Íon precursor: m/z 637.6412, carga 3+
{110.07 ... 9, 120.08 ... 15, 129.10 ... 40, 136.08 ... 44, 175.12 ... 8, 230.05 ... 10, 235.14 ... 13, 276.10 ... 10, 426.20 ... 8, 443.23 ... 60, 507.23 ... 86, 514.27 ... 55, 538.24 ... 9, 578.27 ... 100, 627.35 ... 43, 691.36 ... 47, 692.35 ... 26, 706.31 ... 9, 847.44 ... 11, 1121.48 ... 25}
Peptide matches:
  VYM[Oxidation]QPAAEGTGVIAGGAM[Oxidation]R (90%)
Mods: oxidation on M3 and oxidation on M18; Formula: C80H131N23O27S2; Matched intensity: 83%; Protein: Small ribosomal subunit protein uS5 (rpsE, Q9KP01); Position in protein: 95-113; Protein's organism: Vibrio cholerae; Precursor neutral mass: 1909.902 Da; Residues whose order the peaks leave open: V1-Q4, P5-A6, A7-T10, G15-M18
Explained peaks:
m/z 136.08: Imm-Y
m/z 175.12: y1
m/z 235.14: a2
m/z 276.10: int M[Oxidation]Q
m/z 443.23: y5-CH4SO
m/z 507.23: y5
m/z 514.27: y6-CH4SO
m/z 538.24: b4
m/z 578.27: y6
m/z 627.35: y7-CH4SO
m/z 691.36: y7
m/z 706.31: b6
m/z 847.44: y9
m/z 1121.48: b11

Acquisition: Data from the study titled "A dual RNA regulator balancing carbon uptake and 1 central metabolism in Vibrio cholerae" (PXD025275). Source species: Vibrio cholerae O1 biovar El Tor str. N16961. Co-immunoprecipitation proteomics to identify proteins binding the small protein VcdP in Vibrio cholerae. Wild-type cells carrying an empty vector control or a SPA-tagged VcdP over-expression plasmid were pulled down with anti-FLAG antibody, in three replicates each. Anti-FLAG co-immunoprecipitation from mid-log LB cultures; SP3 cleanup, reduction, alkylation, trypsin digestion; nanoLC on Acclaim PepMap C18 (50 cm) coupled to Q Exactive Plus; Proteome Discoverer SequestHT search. Experimental condition: material: cell lysate immunoprecipitate; genotype: wild type with empty vector control; treatment: anti-FLAG pull-down; medium: LB; time: mid-log phase. Proteolytic enzyme: trypsin. Instrument: Q Exactive Plus (fragmentation by HCD).